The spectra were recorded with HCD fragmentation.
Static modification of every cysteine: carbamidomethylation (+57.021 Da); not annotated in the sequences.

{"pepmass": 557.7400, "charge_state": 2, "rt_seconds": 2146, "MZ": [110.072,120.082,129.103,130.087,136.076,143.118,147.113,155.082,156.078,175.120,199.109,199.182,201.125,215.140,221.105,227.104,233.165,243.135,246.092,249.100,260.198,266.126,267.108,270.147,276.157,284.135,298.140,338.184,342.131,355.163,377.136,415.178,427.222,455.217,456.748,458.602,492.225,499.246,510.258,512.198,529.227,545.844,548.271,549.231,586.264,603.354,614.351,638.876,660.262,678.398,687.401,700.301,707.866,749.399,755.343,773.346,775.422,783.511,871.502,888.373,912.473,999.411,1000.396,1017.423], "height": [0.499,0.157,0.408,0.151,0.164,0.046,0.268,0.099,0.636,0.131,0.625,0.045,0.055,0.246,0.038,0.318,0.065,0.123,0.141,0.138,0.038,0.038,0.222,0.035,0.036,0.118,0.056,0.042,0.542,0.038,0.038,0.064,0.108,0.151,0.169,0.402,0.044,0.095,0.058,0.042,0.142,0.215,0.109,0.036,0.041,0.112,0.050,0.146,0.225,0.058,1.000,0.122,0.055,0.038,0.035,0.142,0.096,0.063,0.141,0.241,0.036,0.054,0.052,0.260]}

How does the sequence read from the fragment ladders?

In neutral form, the 2+ precursor at m/z 557.7400 has a mass of 1113.465 Da.

Reading from the C-terminal end, the y series starts at water plus a proton (19.018):
y1 156.078: +137.060 = H
y2 284.135: +128.057 = Q
y3 415.178: +131.043 = M
y4 529.227: +114.049 = N
y5 660.262: +131.035 = M
y6 773.346: +113.084 = L/I
y7 888.373: +115.027 = D
y8 1017.423: +129.050 = E
From the final y ion to the full peptide (MH+): 97.05 = P

b series | from N-terminus | start H+ (1.007):
b2 227.104: +226.097 = possibly E + P (order not shown)
b3 342.131: +115.027 = D
b4 455.217: +113.086 = L/I
b6 700.301: +245.084 = possibly M + N (order not shown)
Difference between MH+ less water and the last b ion: 396.16 = a gap, not read here

Matched to PEDLMNMQH, 1113.458 Da calc. Note that the steps do not separate L from I.

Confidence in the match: 0.99
Interpreted peaks:
110.072 → imm(H)
156.078 → y1
199.109 → a2
227.104 → b2
246.092 → int. MN
266.126 → y2-H2O
267.108 → y2-NH3
284.135 → y2
342.131 → b3
377.136 → int. MNM
415.178 → y3
427.222 → a4
455.217 → b4
512.198 → y4-NH3
529.227 → y4
549.231 → p-NH3(2+)
660.262 → y5
700.301 → b6
773.346 → y6
888.373 → y7
999.411 → y8-H2O
1000.396 → y8-NH3
1017.423 → y8